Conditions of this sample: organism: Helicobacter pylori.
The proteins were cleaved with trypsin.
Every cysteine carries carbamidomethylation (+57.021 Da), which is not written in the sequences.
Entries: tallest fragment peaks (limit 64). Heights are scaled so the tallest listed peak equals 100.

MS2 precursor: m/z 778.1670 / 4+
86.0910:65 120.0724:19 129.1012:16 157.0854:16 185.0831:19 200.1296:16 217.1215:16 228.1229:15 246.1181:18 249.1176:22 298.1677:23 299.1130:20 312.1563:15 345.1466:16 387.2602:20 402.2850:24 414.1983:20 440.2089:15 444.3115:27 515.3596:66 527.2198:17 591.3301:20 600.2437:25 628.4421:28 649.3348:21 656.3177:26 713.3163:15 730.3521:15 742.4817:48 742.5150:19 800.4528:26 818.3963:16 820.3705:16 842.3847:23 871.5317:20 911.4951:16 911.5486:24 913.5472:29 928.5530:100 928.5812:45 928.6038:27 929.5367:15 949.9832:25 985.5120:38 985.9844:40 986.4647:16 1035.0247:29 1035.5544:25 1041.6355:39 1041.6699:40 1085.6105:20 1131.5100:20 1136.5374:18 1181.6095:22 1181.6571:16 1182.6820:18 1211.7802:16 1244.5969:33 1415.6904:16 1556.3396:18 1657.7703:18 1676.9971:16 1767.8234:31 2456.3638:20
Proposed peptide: SPLDNKPFEEYLHSQIAVIGENILVRK (fairly high, 90%)
Modifications: none
Elemental formula: C141H225N37O42
Monoisotopic mass: 3108.6608 Da
Matched intensity: 34%
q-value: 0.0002
Protein match: Elongation factor Ts (tsf, P55975)
Measured neutral mass: 3108.639 Da
Stretches of unproven order: S1-L12, H13-S14, Q15-I16, A17-V18, V25-K27
What each peak is: 928.5530 y8 | 515.3596 y4 | 742.4817 y6 | 1041.6355 y9 | 1767.8234 b15-H2O | 1035.0247 b18++ | 628.4421 y5 | 949.9832 b16++ | 402.2850 y3 | 911.5486 y8-NH3 | 414.1983 int IGEN | 871.5317 y7 | 1657.7703 b14 | 129.1012 y1-H2O | 1676.9971 y15 | 1415.6904 b12-H2O | 440.2089 int PLDN